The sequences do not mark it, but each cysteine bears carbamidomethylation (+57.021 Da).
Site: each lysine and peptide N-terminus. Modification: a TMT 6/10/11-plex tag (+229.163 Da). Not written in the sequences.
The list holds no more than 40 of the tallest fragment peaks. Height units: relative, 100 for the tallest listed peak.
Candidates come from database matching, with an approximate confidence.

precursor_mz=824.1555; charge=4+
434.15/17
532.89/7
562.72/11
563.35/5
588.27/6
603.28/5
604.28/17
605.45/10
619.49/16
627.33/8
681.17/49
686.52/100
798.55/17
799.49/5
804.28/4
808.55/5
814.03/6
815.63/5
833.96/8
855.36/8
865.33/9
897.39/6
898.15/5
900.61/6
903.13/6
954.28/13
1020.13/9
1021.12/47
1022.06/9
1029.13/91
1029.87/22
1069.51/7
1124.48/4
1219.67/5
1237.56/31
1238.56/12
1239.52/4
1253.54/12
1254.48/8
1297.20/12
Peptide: none found

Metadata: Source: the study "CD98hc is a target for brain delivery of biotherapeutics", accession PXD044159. Species: Homo sapiens. Enzyme used for proteolysis: trypsin. Fragment spectra were generated by CID and measured on Orbitrap Fusion. The fragment scans are low resolution (about ±0.5 m/z).